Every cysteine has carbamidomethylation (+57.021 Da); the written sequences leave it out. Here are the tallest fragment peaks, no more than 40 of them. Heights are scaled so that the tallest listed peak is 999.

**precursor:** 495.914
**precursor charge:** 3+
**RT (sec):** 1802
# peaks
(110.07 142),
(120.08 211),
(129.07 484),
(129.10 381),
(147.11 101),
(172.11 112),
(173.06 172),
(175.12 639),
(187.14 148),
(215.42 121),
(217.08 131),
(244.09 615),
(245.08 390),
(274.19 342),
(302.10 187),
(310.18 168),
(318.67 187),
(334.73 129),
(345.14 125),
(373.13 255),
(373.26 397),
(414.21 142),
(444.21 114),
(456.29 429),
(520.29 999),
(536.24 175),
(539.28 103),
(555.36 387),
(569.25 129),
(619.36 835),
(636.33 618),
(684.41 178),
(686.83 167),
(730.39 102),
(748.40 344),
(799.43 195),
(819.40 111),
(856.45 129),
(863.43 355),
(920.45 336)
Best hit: ITSLHDHIYACR, probability 90%
Modified residues: only the fixed ones
Calculated monoisotopic mass: 1484.7194 Da
Matched intensity: 13%
From protein: Proteasome subunit beta (Esi_0208_0005, D7FQT3)
Organism: Ectocarpus siliculosus
Neutral mass: 1484.720 Da
Order not fixed by the main ion series: T2-L4, H5-D6, H7-I8, Y9-C11
Assignments: imm. H at 110.07 | y1+ at 175.12 | a2+ at 187.14 | y8++ at 536.24 | y4+ at 569.25 | y11++ at 686.83 | y6+ at 819.40
Apparently also in the isolation window: AGDEVM(ox)VVR/2 at m/z 496.25, with b2+ at 129.07 | b3+ at 244.09 | y2+ at 274.19 | b4+ at 373.13 | y3+ at 373.26 | y4+ at 520.29 | y5+ at 619.36 | y6+ at 748.40 | y7+ at 863.43 | y8+ at 920.45

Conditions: Sample species: Ectocarpus siliculosus. Experimental condition: strain: Ec32; material: histones from isolated nuclei; extract: acid-extracted histones, SDS-PAGE gel band, protease digest. Proteins were subjected to digestion with trypsin. The measurements used Q Exactive HF-X as the mass spectrometer and HCD for fragmentation.